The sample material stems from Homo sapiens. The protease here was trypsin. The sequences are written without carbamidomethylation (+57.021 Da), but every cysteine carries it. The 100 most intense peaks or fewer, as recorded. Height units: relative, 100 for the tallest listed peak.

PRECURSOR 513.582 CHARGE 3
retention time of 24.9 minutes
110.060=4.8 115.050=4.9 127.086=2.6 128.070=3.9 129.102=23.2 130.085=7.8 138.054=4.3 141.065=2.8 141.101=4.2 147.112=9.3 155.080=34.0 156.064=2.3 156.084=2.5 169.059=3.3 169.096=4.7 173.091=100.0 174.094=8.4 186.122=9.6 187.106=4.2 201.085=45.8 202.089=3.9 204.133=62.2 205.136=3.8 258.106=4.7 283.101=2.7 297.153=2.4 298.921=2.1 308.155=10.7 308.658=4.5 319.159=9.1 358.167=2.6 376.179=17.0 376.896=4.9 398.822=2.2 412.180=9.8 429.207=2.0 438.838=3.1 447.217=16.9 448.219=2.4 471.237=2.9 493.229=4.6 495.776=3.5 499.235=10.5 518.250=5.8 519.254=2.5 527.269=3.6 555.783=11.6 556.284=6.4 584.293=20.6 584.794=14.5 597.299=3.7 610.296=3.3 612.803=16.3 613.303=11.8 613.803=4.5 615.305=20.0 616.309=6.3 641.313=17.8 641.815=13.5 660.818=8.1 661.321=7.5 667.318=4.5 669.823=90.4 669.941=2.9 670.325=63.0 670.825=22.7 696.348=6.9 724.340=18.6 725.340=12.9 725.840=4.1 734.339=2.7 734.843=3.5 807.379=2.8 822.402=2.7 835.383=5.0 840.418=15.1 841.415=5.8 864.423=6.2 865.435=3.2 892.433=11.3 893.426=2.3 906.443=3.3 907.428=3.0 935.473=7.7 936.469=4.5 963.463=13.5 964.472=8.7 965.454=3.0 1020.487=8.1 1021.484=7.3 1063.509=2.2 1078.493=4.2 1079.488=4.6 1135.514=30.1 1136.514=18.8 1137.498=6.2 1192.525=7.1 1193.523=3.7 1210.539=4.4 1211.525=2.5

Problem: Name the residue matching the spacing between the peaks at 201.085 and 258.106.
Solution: gap=57.021; residue=glycine (G); residue mass=57.021

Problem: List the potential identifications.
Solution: AEGGGGGGRPGAPAAGDGK - 99%

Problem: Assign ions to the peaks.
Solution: 115.050 = internal GG | 127.086 = internal PG-28 | 129.102 = y1-18 | 130.085 = y1-17 | 141.101 = internal AP-28 | 147.112 = y1 | 155.080 = internal PG | 156.084 = internal PG iso1 | 169.096 = internal AP | 173.091 = a2 | 174.094 = a2 iso1 | 186.122 = y2-18 | 187.106 = y2-17 | 201.085 = b2 | 202.089 = b2 iso1 | 204.133 = y2 | 205.136 = y2 iso1 | 258.106 = b3 | 297.153 = internal GAPA | 308.155 = y7^2 | 308.658 = y7^2 iso1 | 319.159 = y3 | 358.167 = y4-18 | 376.179 = y4 | 412.180 = internal PAAGD | 429.207 = y5-18 | 447.217 = y5 | 448.219 = y5 iso1 | 518.250 = y6 | 519.254 = y6 iso1 | 527.269 = y12^2 | 555.783 = y13^2 | 556.284 = y13^2 iso1 | 584.293 = y14^2 | 584.794 = y14^2 iso1 | 597.299 = y7-18 | 612.803 = y15^2 | 613.303 = y15^2 iso1 | 613.803 = y15^2 iso2 | 615.305 = y7 | 616.309 = y7 iso1 | 641.313 = y16^2 | 641.815 = y16^2 iso1 | 660.818 = y17-18^2 | 661.321 = y17-18^2 iso1 | 669.823 = y17^2 | 670.325 = y17^2 iso1 | 670.825 = y17^2 iso2 | 734.339 = y18^2 | 734.843 = y18^2 iso1 | 822.402 = y10-18 | 835.383 = b11-18 | 840.418 = y10 | 841.415 = y10 iso1

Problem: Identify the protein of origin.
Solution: Heterogeneous nuclear ribonucleoprotein U (HNRNPU, Q00839), residues 216 to 234.

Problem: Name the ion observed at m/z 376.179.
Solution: The m/z 376.179 peak is y4, meaning the last 4 residues (GDGK), charge 1+.